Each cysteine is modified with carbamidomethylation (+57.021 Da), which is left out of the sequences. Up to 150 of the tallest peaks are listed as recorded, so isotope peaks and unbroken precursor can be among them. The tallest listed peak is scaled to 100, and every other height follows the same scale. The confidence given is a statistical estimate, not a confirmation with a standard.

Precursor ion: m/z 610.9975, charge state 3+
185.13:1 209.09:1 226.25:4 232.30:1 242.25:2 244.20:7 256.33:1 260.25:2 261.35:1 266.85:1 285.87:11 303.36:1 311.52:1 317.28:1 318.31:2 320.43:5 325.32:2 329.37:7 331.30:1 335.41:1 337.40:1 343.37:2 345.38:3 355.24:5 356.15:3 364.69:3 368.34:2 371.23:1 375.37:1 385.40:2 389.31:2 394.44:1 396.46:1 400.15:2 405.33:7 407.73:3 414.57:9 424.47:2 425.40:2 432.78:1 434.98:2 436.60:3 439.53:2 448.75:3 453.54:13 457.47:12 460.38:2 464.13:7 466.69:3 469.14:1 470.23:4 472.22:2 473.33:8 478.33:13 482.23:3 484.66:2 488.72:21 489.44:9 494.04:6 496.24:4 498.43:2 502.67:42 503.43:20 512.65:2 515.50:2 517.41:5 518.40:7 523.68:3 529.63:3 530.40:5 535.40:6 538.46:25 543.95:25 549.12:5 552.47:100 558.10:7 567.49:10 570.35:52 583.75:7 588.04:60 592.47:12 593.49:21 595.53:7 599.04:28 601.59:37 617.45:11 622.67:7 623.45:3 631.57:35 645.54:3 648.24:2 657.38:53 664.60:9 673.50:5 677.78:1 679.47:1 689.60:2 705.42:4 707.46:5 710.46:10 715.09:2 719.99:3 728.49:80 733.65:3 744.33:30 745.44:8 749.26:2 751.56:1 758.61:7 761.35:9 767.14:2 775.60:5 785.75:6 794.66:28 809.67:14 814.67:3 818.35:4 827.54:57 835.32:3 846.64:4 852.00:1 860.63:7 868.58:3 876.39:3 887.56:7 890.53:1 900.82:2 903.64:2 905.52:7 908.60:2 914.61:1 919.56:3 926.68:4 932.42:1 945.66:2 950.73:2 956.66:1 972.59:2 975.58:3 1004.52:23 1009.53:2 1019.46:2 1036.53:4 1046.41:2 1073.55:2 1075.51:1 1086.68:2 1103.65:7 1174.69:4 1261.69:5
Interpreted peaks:
345.38,y3+ +TPK
473.33,y5+ +GA
570.35,y6+ +P
285.87,y6++
657.38,y7+ +S
728.49,y8+ +A
827.54,y9+ +V
414.57,y9++
926.68,y10+ +V
543.95,y11++ +C
664.60,y13++ +LQ
617.45,b5+
905.52,b7+ +QC
453.54,b7++
1004.52,b8+ +V
502.67,b8++
1103.65,b9+ +V
552.47,b9++
1174.69,b10+ +A
588.04,b10++
1261.69,b11+ +S
631.57,b11++
744.33,b14++ +PGA
710.46,y8-H2O+
599.04,y12-H2O++
794.66,y15++ or b15++
Sequence: DKFLLQCVVASPGATPK (prob. 99%)
Elemental formula: C82H135N21O24S | Calculated monoisotopic mass: 1829.9710 Da | Precursor error: -0.2 ppm | Intensity explained: 57% | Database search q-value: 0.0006 | Protein: Vesicle-associated protein 1-2 (PVA12, Q9SHC8) | Order not shown by the fragments: D1-L4, G13-A14, T15-K17

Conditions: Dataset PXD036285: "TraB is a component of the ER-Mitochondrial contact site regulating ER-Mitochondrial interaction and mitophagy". Origin (species): Arabidopsis thaliana. Tandem affinity purification of a tagged ER protein (VAP27-1) from Arabidopsis cell suspension cultures to find interacting proteins, including the mitochondrial TraB family protein. Sample details: material: cell suspension culture; strain: PSB-D. The protease used was trypsin. The instrument used was LTQ Orbitrap Velos. Fragment m/z values are accurate only to about 0.5.